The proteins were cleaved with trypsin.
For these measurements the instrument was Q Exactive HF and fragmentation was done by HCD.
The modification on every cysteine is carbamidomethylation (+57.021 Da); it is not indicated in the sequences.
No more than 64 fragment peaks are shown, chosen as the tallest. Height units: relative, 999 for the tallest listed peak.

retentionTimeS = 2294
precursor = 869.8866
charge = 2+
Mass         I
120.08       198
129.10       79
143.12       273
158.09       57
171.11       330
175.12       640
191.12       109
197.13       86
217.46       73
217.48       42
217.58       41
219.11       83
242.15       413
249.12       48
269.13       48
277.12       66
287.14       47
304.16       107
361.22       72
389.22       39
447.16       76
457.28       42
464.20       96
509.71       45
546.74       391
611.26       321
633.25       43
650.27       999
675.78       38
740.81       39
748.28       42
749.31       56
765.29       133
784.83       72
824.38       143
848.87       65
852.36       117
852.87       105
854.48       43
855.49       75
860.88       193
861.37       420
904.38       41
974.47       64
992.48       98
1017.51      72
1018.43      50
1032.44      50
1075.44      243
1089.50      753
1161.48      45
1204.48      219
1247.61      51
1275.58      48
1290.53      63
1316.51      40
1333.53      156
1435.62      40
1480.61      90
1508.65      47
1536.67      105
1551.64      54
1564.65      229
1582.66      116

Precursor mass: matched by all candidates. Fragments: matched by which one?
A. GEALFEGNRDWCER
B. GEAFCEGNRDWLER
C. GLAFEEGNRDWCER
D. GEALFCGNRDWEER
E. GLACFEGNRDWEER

GLAFEEGNRDWCER, choice C.

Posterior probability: 0.99
Assigned peaks:
immonium F 120.08
a2 143.12
y1-NH3 158.09
b2 171.11
y1 175.12
internal-AF-CO 191.12
internal-AF 219.11
b3 242.15
internal-FE-CO 249.12
internal-FE 277.12
y2-NH3 287.14
y2 304.16
a4 361.22
b4 389.22
y3-NH3 447.16
y3 464.20
y7-NH3²⁺ 509.71
y8²⁺ 546.74
y9²⁺ 611.26
y4-NH3 633.25
y4 650.27
y10²⁺ 675.78
y11-NH3²⁺ 740.81
y5-NH3 748.28
y11²⁺ 749.31
y5 765.29
y12²⁺ 784.83
prec-H2O²⁺ 860.88
prec-NH3²⁺ 861.37
y6-NH3 904.38
b9 974.47
y8-NH3 1075.44
b10 1089.50
y9-NH3 1204.48
b11 1275.58
y10-NH3 1333.53
y11-NH3 1480.61
a13 1536.67
y12-NH3 1551.64
b13 1564.65